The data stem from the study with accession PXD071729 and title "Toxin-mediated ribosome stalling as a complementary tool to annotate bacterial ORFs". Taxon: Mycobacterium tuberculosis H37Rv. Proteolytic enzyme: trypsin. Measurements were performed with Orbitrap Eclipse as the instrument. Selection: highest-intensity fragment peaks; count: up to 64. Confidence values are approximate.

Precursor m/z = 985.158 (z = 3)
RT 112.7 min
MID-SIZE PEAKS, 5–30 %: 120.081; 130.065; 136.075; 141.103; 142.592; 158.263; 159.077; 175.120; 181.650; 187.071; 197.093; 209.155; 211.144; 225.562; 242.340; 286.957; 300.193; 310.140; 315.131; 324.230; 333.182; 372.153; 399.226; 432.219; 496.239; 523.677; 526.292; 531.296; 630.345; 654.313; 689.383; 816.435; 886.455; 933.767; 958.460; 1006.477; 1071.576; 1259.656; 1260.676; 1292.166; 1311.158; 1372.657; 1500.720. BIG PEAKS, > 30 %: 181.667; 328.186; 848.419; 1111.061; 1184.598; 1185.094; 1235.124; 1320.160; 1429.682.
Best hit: DAQGLTFPLLSDPDREVLTAW[Trp->Kynurenin]GAYGEK (doubtful)
Neutral mass: 2952.452 Da
Peak assignments: 333.18 -> y3, 496.24 -> y4, 848.42 -> y15^2+, 1111.06 -> y20^2+, 1184.60 -> y21^2+, 1235.12 -> y22^2+, 1320.16 -> y24^2+, 187.07 -> b2, 315.13 -> b3, 372.15 -> b4, 1311.16 -> b24^2+, 1185.09 -> b22-H2O^2+, 159.08 -> a2, 211.14 -> internal PL, 324.23 -> internal PLL, 526.29 -> internal PLLSD, 120.08 -> immonium F, 136.08 -> immonium Y